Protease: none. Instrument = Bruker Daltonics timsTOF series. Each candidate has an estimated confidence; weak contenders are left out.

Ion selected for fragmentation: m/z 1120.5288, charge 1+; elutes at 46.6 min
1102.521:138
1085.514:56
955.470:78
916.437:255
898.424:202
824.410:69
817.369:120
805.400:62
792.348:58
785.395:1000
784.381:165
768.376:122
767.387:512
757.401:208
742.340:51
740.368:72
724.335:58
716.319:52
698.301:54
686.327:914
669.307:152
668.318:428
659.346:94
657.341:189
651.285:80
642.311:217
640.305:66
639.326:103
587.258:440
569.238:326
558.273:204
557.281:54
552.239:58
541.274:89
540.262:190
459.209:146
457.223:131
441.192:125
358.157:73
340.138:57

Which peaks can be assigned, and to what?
[(792.348, "y6"), (587.258, "b5"), (686.327, "b6 +V"), (785.395, "b7 +V"), (916.437, "b8 +M"), (441.192, "b4-17"), (668.318, "b6-18"), (669.307, "b6-17"), (767.387, "b7-18"), (768.376, "b7-17"), (898.424, "b8-18"), (757.401, "a7"), (1102.521, "precursor-18"), (358.157, "internal VEE"), (457.223, "internal VEEV"), (459.209, "internal TVEE")]

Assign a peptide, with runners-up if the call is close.
QTVEEVVMW
Reliability: almost certain, 99%

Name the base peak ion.
The signal at m/z 785.395 is annotated b7: the first 7 residues (QTVEEVV), charge 1+.